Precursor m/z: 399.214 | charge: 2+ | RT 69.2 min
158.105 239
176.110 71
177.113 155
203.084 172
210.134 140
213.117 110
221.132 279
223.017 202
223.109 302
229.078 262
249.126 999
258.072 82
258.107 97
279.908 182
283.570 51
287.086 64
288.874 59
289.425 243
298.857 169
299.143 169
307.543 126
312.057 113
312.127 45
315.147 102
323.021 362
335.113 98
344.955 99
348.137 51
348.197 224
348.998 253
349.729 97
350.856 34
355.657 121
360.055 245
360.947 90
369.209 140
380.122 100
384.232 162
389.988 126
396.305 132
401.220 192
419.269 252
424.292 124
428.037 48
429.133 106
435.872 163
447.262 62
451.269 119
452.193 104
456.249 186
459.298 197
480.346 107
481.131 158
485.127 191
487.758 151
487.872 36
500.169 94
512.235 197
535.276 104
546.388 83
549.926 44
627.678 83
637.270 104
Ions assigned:
y2+ +GF: 223.11
b2+ +TF: 249.13
b3+ +V: 348.20
b4+ +V: 447.26
a2+: 221.13
Best candidate: TFVVQGF (prob. 85%)
Modifications: none
Bond coverage: 4 of 6
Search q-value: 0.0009
Protein: Glutamate dehydrogenase 1, mitochondrial (Glud1, P26443)
Residues whose order the peaks leave open: T1-F2, G6-F7

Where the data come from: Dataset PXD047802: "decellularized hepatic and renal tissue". The sample was prepared from Mus musculus. Cleavage enzyme: trypsin. Acquired on impact II.